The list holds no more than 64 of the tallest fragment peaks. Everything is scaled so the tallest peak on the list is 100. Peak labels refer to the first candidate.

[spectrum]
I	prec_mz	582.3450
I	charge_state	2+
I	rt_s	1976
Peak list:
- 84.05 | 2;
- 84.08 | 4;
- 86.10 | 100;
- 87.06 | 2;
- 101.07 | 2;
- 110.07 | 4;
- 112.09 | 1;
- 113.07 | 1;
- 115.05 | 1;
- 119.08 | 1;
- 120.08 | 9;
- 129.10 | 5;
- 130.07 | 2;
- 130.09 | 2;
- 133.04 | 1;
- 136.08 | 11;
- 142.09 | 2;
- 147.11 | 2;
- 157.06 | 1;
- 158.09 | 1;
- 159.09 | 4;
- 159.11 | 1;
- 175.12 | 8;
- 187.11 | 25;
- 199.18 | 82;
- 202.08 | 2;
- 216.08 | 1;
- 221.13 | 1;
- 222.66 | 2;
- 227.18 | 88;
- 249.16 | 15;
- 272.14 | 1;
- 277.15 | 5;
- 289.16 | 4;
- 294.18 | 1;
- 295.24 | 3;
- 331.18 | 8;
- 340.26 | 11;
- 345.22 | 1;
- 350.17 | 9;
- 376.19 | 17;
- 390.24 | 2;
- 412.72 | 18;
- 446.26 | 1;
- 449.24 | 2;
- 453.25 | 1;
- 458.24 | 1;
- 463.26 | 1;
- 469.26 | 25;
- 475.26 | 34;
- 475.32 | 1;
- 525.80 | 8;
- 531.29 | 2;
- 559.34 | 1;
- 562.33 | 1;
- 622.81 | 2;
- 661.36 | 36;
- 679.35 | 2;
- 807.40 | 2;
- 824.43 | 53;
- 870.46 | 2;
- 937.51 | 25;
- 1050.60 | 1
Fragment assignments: 175.12: y1, 289.16: y2, 376.19: y3, 475.26: y4, 661.36: y5, 331.18: y5^2, 824.43: y6, 412.72: y6^2, 937.51: y7, 469.26: y7^2, 1050.60: y8, 525.80: y8^2, 227.18: b2, 340.26: b3, 345.22: b5^2, 158.09: y1-NH3, 272.14: y2-NH3, 458.24: y4-NH3, 807.40: y6-NH3, 199.18: a2, 159.11: int VS-CO, 187.11: int VS, 202.08: int SN, 249.16: int IY-CO, 277.15: int IY, 350.17: int YK[+58.0055], 390.24: int LIY, 449.24: int YK[+58.0055]V, 463.26: int IYK[+58.0055], 562.33: int IYK[+58.0055]V, 86.10: immonium L/I, 87.06: immonium N, 112.09: immonium R-NH3, 136.08: immonium Y
Interpretation: LLIYK[+58.0055]VSNR
ID confidence: moderate, 75%
Could also be: something else, very weak, 25%
Observed mass: 1162.675 Da

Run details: Taxonomy: Homo sapiens. Sample details: strain: HepG2; material: cells; genotype: overexpression of Flag/SBP-tagged PHF2; extract: anti-Flag affinity pull-down; treatment: bait: Flag/SBP-PHF2. Proteins were digested with trypsin. Precursors were fragmented using HCD; instrument: Q Exactive.